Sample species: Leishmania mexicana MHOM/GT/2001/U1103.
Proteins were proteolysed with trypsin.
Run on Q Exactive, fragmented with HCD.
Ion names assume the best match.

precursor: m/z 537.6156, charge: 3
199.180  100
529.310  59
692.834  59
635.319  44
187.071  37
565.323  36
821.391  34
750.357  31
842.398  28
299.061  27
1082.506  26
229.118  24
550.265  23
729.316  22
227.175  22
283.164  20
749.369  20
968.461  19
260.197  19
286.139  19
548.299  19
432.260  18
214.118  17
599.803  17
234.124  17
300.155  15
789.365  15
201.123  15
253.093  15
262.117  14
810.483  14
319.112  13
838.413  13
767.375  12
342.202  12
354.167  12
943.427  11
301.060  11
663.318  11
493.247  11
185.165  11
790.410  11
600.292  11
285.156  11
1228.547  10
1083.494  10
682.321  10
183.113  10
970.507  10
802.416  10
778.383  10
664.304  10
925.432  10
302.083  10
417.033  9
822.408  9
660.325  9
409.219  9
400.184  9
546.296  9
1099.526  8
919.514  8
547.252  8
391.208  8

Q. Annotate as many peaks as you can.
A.
565.323,y4
283.164,y4++
767.375,y6 +SD
838.413,y7 +A
493.247,y8++ +F
1099.526,y9 +N
550.265,y9++
599.803,y10++ +V
635.319,y11++ +A
692.834,y12++ +D
749.369,y13++ +L
227.175,b2 +LL
342.202,b3 +D
548.299,y4-NH3
663.318,y5-NH3
750.357,y6-NH3
821.391,y7-NH3
968.461,y8-NH3
1082.506,y9-NH3
199.180,a2
187.071,int(DA)
201.123,int(LD-CO)
214.118,int(VN)
229.118,int(LD)
234.124,int(NF-CO)
262.117,int(NF)
285.156,int(AVN)
286.139,int(DAV)
300.155,int(LDA)
391.208,int(AYR)
400.184,int(DAVN)

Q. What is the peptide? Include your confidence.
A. LLDAVNFASDAYRR
Probability correct: 0.99
Could also be: none found

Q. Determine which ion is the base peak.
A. m/z 199.180: a2, the first 2 residues (LL), charge 1+, minus CO.

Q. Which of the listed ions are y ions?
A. y4, y6, y7, y8, y9, y10, y11, y12 and y13.

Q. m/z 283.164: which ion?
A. The peak at m/z 283.164 is y4++: the last 4 residues (AYRR), charge 2+.